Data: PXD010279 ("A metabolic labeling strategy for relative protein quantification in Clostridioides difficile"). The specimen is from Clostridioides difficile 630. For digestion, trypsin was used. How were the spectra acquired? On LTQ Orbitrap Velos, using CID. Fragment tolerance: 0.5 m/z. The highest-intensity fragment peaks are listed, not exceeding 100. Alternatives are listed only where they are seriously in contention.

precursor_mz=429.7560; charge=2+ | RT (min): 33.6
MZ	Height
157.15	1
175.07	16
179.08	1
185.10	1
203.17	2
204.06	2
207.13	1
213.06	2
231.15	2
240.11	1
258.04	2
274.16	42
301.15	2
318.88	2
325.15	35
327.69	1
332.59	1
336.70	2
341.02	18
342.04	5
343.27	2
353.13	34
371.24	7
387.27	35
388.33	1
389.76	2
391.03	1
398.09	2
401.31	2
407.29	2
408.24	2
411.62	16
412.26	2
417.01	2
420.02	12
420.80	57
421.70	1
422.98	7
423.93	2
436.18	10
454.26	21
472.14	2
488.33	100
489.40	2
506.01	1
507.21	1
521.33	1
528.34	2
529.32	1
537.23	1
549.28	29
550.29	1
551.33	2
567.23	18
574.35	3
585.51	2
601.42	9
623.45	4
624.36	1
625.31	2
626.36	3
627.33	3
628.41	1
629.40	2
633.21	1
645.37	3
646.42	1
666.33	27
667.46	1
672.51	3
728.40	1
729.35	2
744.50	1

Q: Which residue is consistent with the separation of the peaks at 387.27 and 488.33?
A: The difference is 101.06, which corresponds to threonine (T), residue mass 101.05.

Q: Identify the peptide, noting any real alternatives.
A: EGAITIVR
Estimated confidence: 99%

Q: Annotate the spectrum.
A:
175.07 → y1
258.04 → b3
274.16 → y2
353.13 → b4-H2O
371.24 → b4
387.27 → y3
388.33 → y3 M+1
420.80 → precursor-H2O++
454.26 → b5-H2O
472.14 → b5
488.33 → y4
489.40 → y4 M+1
567.23 → b6-H2O
601.42 → y5
666.33 → b7-H2O
667.46 → b7-H2O M+1
672.51 → y6

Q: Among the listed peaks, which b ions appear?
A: b3, b4 and b5.

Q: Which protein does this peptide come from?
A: Flagellar motor switch protein FliG (fliG, Q18CZ0), residues 341 to 348.